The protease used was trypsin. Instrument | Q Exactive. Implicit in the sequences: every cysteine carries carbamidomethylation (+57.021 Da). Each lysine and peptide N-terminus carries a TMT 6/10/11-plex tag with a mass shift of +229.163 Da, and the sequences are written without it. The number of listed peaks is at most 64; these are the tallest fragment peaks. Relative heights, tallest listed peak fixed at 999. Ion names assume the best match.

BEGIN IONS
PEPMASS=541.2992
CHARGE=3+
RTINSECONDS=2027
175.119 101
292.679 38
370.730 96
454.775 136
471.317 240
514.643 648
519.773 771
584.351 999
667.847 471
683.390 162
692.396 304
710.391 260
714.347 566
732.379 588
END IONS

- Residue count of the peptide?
  12 amino acid residues.

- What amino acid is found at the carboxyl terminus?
  Arginine (R).

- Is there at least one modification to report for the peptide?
  Yes (phosphorylation on Y4).

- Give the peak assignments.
  175.119: y1
292.679: y5++
370.730: y6++
454.775: y8++
471.317: b3
519.773: b7++
584.351: y5
667.847: b10++
714.347: b4

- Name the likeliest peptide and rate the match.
  GLAY[+79.9663]PARPAQLR (confidence 0.99)

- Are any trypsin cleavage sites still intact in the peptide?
  No missed sites.

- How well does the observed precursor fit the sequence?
  Calc. m/z 541.2974, error +3.3 ppm.

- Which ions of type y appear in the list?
  y1, y5, y6 and y8.